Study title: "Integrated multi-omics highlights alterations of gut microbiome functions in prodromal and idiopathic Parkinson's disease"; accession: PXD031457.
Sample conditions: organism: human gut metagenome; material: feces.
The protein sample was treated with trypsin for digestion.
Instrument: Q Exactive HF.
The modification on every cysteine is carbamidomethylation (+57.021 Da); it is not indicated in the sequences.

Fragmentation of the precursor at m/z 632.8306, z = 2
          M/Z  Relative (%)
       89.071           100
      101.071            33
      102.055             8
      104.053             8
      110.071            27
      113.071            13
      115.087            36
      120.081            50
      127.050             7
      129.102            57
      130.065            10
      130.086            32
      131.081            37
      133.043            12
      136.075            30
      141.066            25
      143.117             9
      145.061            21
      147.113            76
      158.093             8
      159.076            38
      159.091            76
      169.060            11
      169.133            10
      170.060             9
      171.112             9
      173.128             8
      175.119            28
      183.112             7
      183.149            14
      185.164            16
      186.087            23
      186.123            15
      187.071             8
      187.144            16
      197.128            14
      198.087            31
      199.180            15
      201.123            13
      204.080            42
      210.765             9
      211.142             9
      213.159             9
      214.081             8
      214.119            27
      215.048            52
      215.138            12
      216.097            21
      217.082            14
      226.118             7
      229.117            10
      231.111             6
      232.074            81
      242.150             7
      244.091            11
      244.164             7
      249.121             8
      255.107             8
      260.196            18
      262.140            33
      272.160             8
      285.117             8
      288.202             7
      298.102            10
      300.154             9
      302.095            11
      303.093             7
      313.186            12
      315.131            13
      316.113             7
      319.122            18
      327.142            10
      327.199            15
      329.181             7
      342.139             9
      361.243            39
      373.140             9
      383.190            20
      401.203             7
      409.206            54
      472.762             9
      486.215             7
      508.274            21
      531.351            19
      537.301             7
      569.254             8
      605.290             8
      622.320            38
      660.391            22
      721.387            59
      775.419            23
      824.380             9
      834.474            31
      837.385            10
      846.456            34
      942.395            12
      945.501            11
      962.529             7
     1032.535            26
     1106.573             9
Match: ASGSQLVNVFDK (very strong)
Mods: none | Elemental formula: C55H89N15O19 | Explained intensity: 37% | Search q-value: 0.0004 | Precursor neutral mass: 1263.647 Da | Order not shown by the fragments: A1-S2
Peak annotations: 147.11 y1; 262.14 y2; 409.21 y3; 508.27 y4; 622.32 y5; 721.39 y6; 834.47 y7; 962.53 y8; 1106.57 y10; 159.08 b2; 216.10 b3; 129.10 y1-H2O; 130.09 y1-NH3; 605.29 y5-NH3; 945.50 y8-NH3; 472.76 y8-H2O++; 1032.54 y9-NH3; 141.07 b2-H2O; 198.09 b3-H2O; 285.12 b4-H2O; 131.08 a2; 313.19 internal-VNV; 327.20 internal-LVN; 329.18 internal-SQL; 101.07 imm. Q; 120.08 imm. F